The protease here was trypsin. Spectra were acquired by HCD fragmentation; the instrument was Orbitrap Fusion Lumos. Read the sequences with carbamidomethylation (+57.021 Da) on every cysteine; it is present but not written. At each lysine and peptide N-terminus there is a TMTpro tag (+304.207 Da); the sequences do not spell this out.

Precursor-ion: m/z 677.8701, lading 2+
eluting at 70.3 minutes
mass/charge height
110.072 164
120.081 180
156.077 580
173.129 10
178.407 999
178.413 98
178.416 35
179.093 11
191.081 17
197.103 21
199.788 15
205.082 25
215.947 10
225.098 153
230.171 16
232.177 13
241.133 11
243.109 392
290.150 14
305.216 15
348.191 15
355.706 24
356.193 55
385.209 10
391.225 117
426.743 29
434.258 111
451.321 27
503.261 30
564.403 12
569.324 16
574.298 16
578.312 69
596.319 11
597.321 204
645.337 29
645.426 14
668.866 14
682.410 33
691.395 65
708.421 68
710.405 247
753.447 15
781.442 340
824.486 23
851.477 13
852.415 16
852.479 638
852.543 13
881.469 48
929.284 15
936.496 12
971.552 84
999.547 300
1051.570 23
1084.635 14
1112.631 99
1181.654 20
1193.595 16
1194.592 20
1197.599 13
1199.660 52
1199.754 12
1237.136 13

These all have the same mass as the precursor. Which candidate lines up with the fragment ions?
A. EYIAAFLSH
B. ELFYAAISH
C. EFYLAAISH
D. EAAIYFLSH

EYIAAFLSH (A).

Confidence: 99%
Marked peaks: 110.072 [Imm-H] | 120.081 [Imm-F] | 156.077 [y1] | 225.098 [y2-H2O] | 243.109 [y2] | 290.150 [internal-AAF] | 305.216 [tag ion] | 348.191 [internal-YIA] | 356.193 [y3] | 434.258 [b1] | 503.261 [y4] | 569.324 [a2] | 574.298 [y5] | 597.321 [b2] | 645.337 [y6] | 668.866 [precursor-H2O^2] | 682.410 [a3] | 710.405 [b3] | 753.447 [a4] | 781.442 [b4] | 824.486 [a5] | 852.479 [b5] | 971.552 [a6] | 999.547 [b6] | 1084.635 [a7] | 1112.631 [b7] | 1181.654 [b8-H2O] | 1199.660 [b8]